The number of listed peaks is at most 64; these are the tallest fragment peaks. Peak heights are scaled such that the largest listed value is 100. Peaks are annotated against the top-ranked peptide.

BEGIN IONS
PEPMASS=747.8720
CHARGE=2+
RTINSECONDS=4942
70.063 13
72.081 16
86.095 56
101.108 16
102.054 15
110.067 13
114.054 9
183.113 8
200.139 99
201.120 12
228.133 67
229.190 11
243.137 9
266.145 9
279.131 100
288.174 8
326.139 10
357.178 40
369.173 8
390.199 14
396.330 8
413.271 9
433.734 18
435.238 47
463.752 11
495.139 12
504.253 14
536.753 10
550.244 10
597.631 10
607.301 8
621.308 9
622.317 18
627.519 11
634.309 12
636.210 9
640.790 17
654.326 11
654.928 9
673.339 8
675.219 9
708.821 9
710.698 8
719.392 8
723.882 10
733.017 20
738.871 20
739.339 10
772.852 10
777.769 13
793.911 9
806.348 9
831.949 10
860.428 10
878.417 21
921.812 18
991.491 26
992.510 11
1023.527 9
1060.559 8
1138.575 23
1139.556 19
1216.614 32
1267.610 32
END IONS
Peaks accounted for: Imm-P at 70.063 | Imm-L/I at 86.095 | Imm-E at 102.054 | a2 at 200.139 | b2 at 228.133 | y2 at 279.131 | b3 at 357.178 | y3 at 435.238 | b4 at 504.253 | y4 at 621.308 | y9(2+) at 634.309 | prec-18(2+) at 738.871 | y6 at 878.417 | y7 at 991.491 | y8 at 1138.575 | b9 at 1216.614 | y9 at 1267.610
Possible peptides:
1. NLEFLEQWRPY (confidence 0.99)
Formula: C71H99N17O19
Error: -0.6 ppm
Cleavages seen: 7 of 10
Protein match: UDP-arabinopyranose mutase (L484_007366, W9QXM6)
Observed mass: 1493.729 Da

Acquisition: The biological source of the sample is Morus alba. Recorded for this sample: material: suspension culture cells; extract: total protein, phenol extraction, tryptic digest. Digestion enzyme: trypsin. Instrument: 6550 iFunnel Q-TOF LC/MS; fragmentation: CID.